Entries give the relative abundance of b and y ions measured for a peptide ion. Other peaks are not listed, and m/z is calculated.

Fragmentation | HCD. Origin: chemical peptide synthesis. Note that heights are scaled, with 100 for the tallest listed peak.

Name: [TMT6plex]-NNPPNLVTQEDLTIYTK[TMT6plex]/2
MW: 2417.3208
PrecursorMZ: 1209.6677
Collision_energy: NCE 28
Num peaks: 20
344.213 30 b1+
376.276 34 y1+
458.256 100 b2+
477.323 35 y2+
555.309 19 b3+
640.387 59 y3+
753.471 13 y4+
766.405 10 b5+
854.518 13 y5+
879.489 19 b6+
967.603 41 y6+
978.557 51 b7+
981.043 82 y15++
1038.065 7 y16++
1082.630 15 y7+
1336.706 9 b10+
1440.778 29 y10+
1451.733 14 b11+
1539.847 13 y11+
1778.949 12 b14+

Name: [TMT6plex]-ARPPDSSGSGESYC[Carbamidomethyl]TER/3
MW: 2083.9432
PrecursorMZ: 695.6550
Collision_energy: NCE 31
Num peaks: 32
175.119 19 y1+
229.158 2 b2++
304.162 2 y2+
383.724 100 b5++
405.209 2 y3+
427.240 4 b6++
457.308 3 b2+
470.756 5 b7++
499.267 4 b8++
501.203 1 y8++
542.783 4 b9++
565.240 5 y4+
571.294 3 b10++
635.815 22 b11++
679.331 11 b12++
728.303 5 y5+
760.863 12 b13++
766.441 1 b5+
814.828 8 y15++
815.335 22 y6+
840.878 10 b14++
891.402 6 b15++
892.879 2 y16++
944.378 3 y7+
955.923 25 b16++
997.526 1 b8+
1001.399 9 y8+
1084.558 1 b9+
1088.431 6 y9+
1145.453 9 y10+
1232.485 5 y11+
1319.517 41 y12+

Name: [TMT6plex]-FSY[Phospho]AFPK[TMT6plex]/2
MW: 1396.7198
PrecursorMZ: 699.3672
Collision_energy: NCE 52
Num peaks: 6
376.276 67 y1+
377.239 93 b1+
464.271 99 b2+
473.328 100 y2+
707.300 37 b3+
778.337 14 b4+

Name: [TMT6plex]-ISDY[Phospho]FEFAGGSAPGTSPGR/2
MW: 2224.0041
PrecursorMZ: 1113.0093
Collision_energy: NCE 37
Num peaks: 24
175.119 23 y1+
232.140 4 y2+
329.193 46 y3+
343.254 77 b1+
416.225 22 y4+
430.286 20 b2+
517.273 8 y5+
545.313 100 b3+
671.347 83 y7+
742.384 21 y8+
788.343 17 b4+
829.416 12 y9+
886.438 15 y10+
935.411 17 b5+
943.459 31 y11+
1014.496 23 y12+
1161.565 31 y13+
1211.522 22 b7+
1282.559 9 b8+
1290.607 15 y14+
1396.602 6 b10+
1437.676 13 y15+
1680.705 11 y16+
1882.764 12 y18+

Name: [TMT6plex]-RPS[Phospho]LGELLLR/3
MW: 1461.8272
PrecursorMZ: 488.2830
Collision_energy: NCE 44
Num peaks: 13
175.119 100 y1+
193.639 23 b1++
242.166 23 b2++
288.203 20 y2+
386.271 9 b1+
401.287 33 y3+
410.718 2 b5++
475.239 16 b6++
514.371 42 y4+
531.781 3 b7++
643.414 12 y5+
700.435 41 y6+
813.519 10 y7+

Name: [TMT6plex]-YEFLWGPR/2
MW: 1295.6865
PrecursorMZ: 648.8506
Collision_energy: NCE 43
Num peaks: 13
175.119 24 y1+
272.172 16 y2+
329.193 22 y3+
393.234 27 b1+
515.273 15 y4+
522.276 80 b2+
628.357 9 y5+
669.345 100 b3+
775.425 27 y6+
782.429 58 b4+
904.468 14 y7+
968.508 7 b5+
1025.529 11 b6+

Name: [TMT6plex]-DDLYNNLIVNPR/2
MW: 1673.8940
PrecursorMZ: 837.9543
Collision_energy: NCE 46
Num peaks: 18
175.119 24 y1+
272.172 24 y2+
345.197 30 b1+
386.215 5 y3+
460.224 100 b2+
485.283 4 y4+
573.308 47 b3+
598.367 3 y5+
711.451 2 y6+
736.371 24 b4+
825.494 2 y7+
850.414 29 b5+
939.537 2 y8+
964.457 26 b6+
1077.541 3 b7+
1102.600 1 y9+
1215.684 2 y10+
1330.711 1 y11+